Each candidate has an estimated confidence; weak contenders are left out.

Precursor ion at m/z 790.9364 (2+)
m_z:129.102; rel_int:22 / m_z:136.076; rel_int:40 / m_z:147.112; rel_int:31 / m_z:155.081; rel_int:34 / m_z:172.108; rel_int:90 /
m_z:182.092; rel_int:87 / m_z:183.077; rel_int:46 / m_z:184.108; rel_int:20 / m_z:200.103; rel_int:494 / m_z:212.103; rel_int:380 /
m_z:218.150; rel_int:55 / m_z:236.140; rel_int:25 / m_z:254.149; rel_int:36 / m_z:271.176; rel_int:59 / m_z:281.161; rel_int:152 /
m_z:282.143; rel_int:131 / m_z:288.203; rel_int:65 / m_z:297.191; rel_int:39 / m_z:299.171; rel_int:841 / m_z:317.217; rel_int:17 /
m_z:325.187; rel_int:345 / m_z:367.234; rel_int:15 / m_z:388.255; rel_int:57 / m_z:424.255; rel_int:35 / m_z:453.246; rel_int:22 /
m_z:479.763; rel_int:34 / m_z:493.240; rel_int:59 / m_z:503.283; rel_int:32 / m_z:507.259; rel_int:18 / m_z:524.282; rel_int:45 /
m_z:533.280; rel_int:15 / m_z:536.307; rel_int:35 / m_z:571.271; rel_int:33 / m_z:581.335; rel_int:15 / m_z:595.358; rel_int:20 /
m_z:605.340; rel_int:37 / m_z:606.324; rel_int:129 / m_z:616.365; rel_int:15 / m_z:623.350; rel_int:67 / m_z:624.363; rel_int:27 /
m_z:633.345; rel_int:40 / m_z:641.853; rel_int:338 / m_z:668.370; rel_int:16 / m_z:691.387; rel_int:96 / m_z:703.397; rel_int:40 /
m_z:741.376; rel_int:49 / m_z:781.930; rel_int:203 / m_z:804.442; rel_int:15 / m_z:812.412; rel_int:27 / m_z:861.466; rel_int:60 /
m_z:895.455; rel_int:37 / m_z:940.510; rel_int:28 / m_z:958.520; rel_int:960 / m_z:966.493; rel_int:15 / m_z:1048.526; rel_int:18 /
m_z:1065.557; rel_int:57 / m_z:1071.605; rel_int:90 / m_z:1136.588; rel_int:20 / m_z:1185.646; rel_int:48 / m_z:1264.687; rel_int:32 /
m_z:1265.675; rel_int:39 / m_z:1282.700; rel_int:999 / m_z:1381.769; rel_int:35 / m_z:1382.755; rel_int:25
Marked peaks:
- y1 +K, 147.112
- y2 +A, 218.150
- y3 +V, 317.217
- y4 +A, 388.255
- y5 +D, 503.283
- y6 +I, 616.365
- y7 +S, 703.397
- y8 +T, 804.442
- y9 +G, 861.466
- y10 +P, 958.520
- y10^2+, 479.763
- y11 +L, 1071.605
- y11^2+, 536.307
- y12 +N, 1185.646
- y13 +P, 1282.700
- y13^2+, 641.853
- y14 +V, 1381.769
- y14^2+, 691.387
- b2 +QA, 200.103
- b3 +V, 299.171
- b6 +PNL, 623.350
- y1-H2O, 129.102
- y10-H2O, 940.510
- y13-H2O, 1264.687
- y13-NH3, 1265.675
- y13-NH3^2+, 633.345
- b2-H2O, 182.092
- b2-NH3, 183.077
- b3-H2O, 281.161
- b3-NH3, 282.143
- b5-NH3, 493.240
- b6-H2O, 605.340
- b6-NH3, 606.324
- a2, 172.108
- a3, 271.176
- a6, 595.358
- precursor-H2O^2+, 781.930
- int PG, 155.081
- int PN-CO, 184.108
- int PN, 212.103
- int PNL, 325.187
- int VPNL, 424.255
- int PGTSID, 571.271
Ranked matches:
1. QAVPNLPGTSIDAVAK, 0.99
PTMs: none | Monoisotopic mass: 1579.8570 Da | Error: +0.8 ppm | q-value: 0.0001 | Organism: Synechocystis sp. | Order not fixed by the main ion series: Q1-A2

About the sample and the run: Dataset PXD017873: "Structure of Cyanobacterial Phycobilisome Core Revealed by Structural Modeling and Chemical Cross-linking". The analysed material came from Synechocystis sp. PCC 6803 substr. GT-S. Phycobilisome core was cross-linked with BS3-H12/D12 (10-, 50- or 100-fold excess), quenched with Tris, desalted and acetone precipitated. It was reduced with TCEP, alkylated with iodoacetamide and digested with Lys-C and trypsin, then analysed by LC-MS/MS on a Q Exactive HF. The sample: treatment: BS3 chemical cross-linking. Digestion of the proteins employed trypsin. Recorded on Q Exactive HF.